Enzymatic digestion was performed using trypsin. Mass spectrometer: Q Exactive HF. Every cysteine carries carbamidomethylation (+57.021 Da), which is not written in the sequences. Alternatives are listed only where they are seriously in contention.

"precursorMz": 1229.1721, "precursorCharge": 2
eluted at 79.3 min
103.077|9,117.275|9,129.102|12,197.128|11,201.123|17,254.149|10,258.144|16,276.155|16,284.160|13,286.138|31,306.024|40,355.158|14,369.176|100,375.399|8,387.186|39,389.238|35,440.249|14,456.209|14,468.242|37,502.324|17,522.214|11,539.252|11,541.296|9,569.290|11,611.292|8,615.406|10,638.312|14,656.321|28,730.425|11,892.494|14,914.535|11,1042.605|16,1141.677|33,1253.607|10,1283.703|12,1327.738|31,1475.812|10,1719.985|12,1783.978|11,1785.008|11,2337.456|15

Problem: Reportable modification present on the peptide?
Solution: Yes, it carries oxidation on M11.

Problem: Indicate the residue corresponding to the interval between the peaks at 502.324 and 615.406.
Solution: Measured gap 113.082 versus residue mass 113.084: a match to leucine or isoleucine (L/I).

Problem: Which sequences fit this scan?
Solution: DGLTVTSPVLM(+15.99)WVQALDIILEK
Assignment confidence: very high, 99%

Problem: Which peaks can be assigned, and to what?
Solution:
y2	276.155
y3	389.238
y4	502.324
y5	615.406
y6	730.425
y8	914.535
y9	1042.605
y10	1141.677
y11	1327.738
y15	1783.978
y15 2+	892.494
b3	286.138
b4	387.186
y1-H2O	129.102
y15-CH4SO	1719.985
b4-H2O	369.176
b5-H2O	468.242
b6-H2O	569.290
b7-H2O	656.321
a3	258.144
int(PV)	197.128
int(TV)	201.123
int(SPV)	284.160